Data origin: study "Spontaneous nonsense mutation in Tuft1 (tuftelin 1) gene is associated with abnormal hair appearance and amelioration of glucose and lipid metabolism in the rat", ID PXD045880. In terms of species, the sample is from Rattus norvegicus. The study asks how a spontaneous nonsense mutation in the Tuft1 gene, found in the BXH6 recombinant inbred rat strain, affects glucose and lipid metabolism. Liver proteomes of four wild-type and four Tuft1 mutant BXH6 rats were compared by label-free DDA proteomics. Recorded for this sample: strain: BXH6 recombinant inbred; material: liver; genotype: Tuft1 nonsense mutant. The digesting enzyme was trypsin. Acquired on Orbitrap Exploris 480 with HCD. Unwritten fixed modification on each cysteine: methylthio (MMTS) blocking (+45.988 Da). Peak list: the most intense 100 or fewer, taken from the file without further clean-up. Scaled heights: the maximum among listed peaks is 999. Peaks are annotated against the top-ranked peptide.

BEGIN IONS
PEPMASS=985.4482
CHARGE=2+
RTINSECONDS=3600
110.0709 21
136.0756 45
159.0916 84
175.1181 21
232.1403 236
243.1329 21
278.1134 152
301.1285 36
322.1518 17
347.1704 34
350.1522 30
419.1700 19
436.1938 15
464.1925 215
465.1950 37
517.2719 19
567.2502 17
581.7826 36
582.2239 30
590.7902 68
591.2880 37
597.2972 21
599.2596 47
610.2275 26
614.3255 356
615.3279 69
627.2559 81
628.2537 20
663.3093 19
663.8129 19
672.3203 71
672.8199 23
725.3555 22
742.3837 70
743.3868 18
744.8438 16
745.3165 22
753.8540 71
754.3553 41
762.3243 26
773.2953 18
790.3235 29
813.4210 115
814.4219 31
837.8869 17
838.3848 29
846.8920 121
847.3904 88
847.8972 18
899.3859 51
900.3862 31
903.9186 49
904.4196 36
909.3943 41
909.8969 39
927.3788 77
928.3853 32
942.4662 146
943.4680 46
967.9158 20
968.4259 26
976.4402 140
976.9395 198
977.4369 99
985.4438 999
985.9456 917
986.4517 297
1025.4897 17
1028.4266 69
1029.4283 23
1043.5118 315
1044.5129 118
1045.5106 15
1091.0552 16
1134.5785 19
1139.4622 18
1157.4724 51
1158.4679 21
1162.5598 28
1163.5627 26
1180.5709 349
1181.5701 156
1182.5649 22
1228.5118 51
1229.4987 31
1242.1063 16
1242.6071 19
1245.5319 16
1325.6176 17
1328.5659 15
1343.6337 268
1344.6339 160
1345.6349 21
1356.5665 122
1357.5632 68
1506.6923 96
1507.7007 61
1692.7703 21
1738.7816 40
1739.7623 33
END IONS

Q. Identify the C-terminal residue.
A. Arginine, written R.

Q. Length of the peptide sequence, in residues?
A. The peptide is 16 residues long.

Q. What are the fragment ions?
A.
y1 +R	175.1181
y2 +G	232.1403
y3 +D	347.1704
y5 +GL	517.2719
y6 +P	614.3255
y7 +Q	742.3837
y8 +A	813.4210
y9 +E	942.4662
y10 +T	1043.5118
y11 +H	1180.5709
y11++	590.7902
y12 +Y	1343.6337
y12++	672.3203
y13 +Y	1506.6923
y13++	753.8540
y14 +W	1692.7703
y14++	846.8920
y15++ +N	903.9186
b2 +YN	278.1134
b3 +W	464.1925
b4 +Y	627.2559
b5 +Y	790.3235
b6 +H	927.3788
b7 +T	1028.4266
b8 +E	1157.4724
b9 +A	1228.5118
b10 +Q	1356.5665
y6-NH3	597.2972
y7-NH3	725.3555
y11-H2O	1162.5598
y11-H2O++	581.7826
y12-H2O	1325.6176
y12-H2O++	663.3093
y13-H2O++	744.8438
y14-H2O++	837.8869
y14-NH3++	838.3848
b4-NH3	610.2275
b5-NH3	773.2953
b8-H2O	1139.4622
a3	436.1938
a4	599.2596
a5	762.3243
a6	899.3859
a10	1328.5659
prec-H2O++	976.4402
prec-NH3++	976.9395
prec++	985.4438
internal-NW	301.1285
internal-WY	350.1522
H immonium	110.0709
Y immonium	136.0756
W immonium	159.0916
b3 M+1	465.1950
y11++ M+1	591.2880
y6 M+1	615.3279
b4 M+1	628.2537
y12-H2O++ M+1	663.8129
y12++ M+1	672.8199
y7 M+1	743.3868
y13++ M+1	754.3553
y8 M+1	814.4219
y14++ M+1	847.3904
y14++ M+2	847.8972
a6 M+1	900.3862
y15++ M+1	904.4196
b6 M+1	928.3853
y9 M+1	943.4680
prec-NH3++ M+1	977.4369
prec++ M+1	985.9456
prec++ M+2	986.4517
b7 M+1	1029.4283
y10 M+1	1044.5129
y10 M+2	1045.5106
b8 M+1	1158.4679
y11-H2O M+1	1163.5627
y11 M+1	1181.5701
y11 M+2	1182.5649
y12 M+1	1344.6339
y12 M+2	1345.6349
b10 M+1	1357.5632
y13 M+1	1507.7007

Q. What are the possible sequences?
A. {"YNWYYHTEAQPGLDGR": "almost certain, 99%"}

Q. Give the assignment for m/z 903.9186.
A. The peak at m/z 903.9186 belongs to y15++, i.e. the last 15 residues (NWYYHTEAQPGLDGR), charge 2+.

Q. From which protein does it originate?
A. Choline dehydrogenase, mitochondrial (Chdh, Q6UPE0), residues 108 to 123.

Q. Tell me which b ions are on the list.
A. b2, b3, b4, b5, b6, b7, b8, b9 and b10.

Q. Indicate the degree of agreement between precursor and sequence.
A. The theoretical value, m/z 985.4450, yields a relative error of +3.2 ppm.